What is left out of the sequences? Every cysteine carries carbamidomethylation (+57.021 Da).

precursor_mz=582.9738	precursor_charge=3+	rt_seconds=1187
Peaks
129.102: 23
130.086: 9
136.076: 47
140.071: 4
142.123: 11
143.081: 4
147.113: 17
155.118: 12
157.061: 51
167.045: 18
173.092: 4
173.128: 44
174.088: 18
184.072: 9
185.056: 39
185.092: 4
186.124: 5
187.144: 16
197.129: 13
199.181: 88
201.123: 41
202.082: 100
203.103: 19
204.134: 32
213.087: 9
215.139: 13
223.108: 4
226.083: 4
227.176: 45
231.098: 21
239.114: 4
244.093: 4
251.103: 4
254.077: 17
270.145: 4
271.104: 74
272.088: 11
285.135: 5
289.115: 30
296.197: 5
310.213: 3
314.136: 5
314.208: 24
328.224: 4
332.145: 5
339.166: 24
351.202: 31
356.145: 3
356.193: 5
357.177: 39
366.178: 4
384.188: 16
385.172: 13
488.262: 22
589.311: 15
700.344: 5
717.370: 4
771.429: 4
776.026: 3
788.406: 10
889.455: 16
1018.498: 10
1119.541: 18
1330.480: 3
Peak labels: 129.10 y1-H2O | 130.09 y1-NH3 | 147.11 y1 | 173.09 TA internal | 173.13 SI-CO internal | 174.09 a2 | 184.07 b2-H2O | 185.06 b2-NH3 | 186.12 y2-H2O | 187.14 IT-CO internal | 197.13 IT-H2O internal | 199.18 II-CO internal | 201.12 SI internal | 202.08 b2 | 203.10 TE-CO internal | 204.13 y2 | 213.09 TE-H2O internal | 215.14 IT internal | 227.18 II internal | 231.10 TE internal | 239.11 TH internal | 271.10 b3-H2O | 272.09 b3-NH3 | 285.14 HF internal | 289.12 b3 | 296.20 SII-H2O internal | 310.21 IIT-H2O internal | 314.14 TET-H2O internal | 314.21 SII internal | 328.22 IIT internal | 332.15 TET internal | 351.20 y3 | 384.19 b4-H2O | 385.17 b4-NH3 | 488.26 y4 | 589.31 y5 | 700.34 y6-NH3 | 717.37 y6 | 788.41 y7 | 889.46 y8 | 1018.50 y9 | 1119.54 y10
What it could be:
- SNSIIITETAQTHFGK (high)
Modifications: none; Elemental formula: C76H123N21O26; Calculated monoisotopic mass: 1745.8948 Da; Error: +2.7 ppm; Matched intensity: 77%; Protein: Fe/S biogenesis protein NfuA (nfuA, A0A191W0U1); Species: Vibrio anguillarum; Precursor neutral mass: 1745.900 Da

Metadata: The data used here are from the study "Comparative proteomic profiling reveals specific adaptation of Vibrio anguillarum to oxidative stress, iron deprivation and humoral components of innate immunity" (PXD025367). In terms of species, the sample is from Vibrio anguillarum. Proteolysis: trypsin. Recorded with HCD fragmentation (instrument: Q Exactive).